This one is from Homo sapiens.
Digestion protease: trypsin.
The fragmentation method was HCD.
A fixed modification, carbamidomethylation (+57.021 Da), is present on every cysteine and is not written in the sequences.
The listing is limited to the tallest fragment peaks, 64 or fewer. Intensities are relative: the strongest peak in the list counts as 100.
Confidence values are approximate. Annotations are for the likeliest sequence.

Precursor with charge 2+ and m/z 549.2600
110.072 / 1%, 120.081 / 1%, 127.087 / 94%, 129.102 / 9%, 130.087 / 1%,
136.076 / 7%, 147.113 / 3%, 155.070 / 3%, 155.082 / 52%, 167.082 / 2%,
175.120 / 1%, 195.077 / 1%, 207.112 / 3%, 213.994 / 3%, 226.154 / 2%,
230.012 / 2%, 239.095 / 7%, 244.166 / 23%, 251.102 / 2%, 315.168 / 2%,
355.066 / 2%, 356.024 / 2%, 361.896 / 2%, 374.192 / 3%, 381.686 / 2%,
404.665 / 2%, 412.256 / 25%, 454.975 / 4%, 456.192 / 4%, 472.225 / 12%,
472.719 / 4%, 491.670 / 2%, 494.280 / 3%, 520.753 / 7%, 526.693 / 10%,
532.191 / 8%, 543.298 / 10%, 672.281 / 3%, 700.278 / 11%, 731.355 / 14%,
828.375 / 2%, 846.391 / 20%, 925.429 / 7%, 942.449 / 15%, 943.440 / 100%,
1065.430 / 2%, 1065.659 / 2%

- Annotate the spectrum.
  147.113: y1 +K, 244.166: y2 +P, 412.256: y4 +PA, 543.298: y5 +M, 731.355: y7 +GM, 846.391: y8 +N[Deamidated], 943.440: y9 +P, 472.225: y9^2, 520.753: y10^2 +P, 155.082: b2 +GP, 129.102: y1-H2O, 130.087: y1-NH3, 226.154: y2-H2O, 127.087: a2, 532.191: internal PN[Deamidated]GMM

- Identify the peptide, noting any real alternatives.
  GPPN[Deamidated]GMMPAPK
P(correct): 0.99